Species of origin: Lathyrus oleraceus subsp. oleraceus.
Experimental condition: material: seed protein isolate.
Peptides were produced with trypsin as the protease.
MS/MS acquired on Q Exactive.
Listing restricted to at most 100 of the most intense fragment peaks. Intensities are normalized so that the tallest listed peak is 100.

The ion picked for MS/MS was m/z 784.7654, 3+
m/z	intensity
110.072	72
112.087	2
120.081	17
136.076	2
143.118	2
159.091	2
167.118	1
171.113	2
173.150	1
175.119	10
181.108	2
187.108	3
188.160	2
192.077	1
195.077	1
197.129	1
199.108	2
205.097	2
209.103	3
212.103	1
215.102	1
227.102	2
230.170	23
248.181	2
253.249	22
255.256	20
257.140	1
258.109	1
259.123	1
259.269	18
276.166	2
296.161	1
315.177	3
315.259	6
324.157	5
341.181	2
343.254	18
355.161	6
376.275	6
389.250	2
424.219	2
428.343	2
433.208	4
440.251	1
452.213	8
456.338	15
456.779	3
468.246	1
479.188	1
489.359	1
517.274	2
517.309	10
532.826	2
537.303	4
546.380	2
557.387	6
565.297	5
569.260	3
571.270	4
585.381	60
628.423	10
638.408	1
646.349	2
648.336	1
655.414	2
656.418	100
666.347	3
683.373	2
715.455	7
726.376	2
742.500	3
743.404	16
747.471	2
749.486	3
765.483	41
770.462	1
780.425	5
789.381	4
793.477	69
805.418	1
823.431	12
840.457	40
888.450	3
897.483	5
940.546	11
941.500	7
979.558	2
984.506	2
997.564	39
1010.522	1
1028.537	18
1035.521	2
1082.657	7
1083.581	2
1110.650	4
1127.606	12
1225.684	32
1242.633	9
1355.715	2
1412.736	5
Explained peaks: 175.119 = y1 +R; 276.166 = y2 +T; 389.250 = y3 +L; 517.309 = y4 +Q; 646.349 = y5 +E; 743.404 = y6 +P; 840.457 = y7 +P; 941.500 = y8 +T; 1028.537 = y9 +S; 1127.606 = y10 +V; 1242.633 = y11 +D; 1355.715 = y12 +I; 1412.736 = y13 +G; 343.254 = b1 +(+229.16)-L; 456.338 = b2 +I; 585.381 = b3 +E; 656.418 = b4 +A; 793.477 = b5 +H; 940.546 = b6 +F; 997.564 = b7 +G; 1110.650 = b8 +I; 1225.684 = b9 +D; 726.376 = y6-NH3; 823.431 = y7-NH3; 1010.522 = y9-H2O; 638.408 = b4-H2O; 979.558 = b7-H2O; 315.259 = a1; 428.343 = a2; 557.387 = a3; 628.423 = a4; 765.483 = a5; 1082.657 = a8; 143.118 = int GI-CO; 171.113 = int GI; 181.108 = int AH-CO; 187.108 = int VS; 199.108 = int TP; 205.097 = int FG; 209.103 = int AH; 215.102 = int DV; 227.102 = int PE; 258.109 = int EQ; 296.161 = int TPP; 324.157 = int PPE; 355.161 = int PEQ; 433.208 = int FGID; 452.213 = int PPEQ; 468.246 = int PEQL; 565.297 = int PPEQL; 666.347 = int PPEQLT; 110.072 = imm. H; 112.087 = imm. R-NH3; 120.081 = imm. F; 230.170 = tag ion
Candidate peptides: {"(+229.16)-LIEAHFGIDVSTPPEQLTR": 0.99}
Mods: a TMT 6/10/11-plex tag on the N-terminus
Elemental formula: C103[13C]4H171N26[15N]O32
Calculated monoisotopic mass: 2351.2688 Da
Protein: EF-hand domain-containing protein (KIW84_044709, A0A9D4XIE0)
Taxon: Pisum sativum
Measured neutral mass: 2351.274 Da
Order taken from the database: none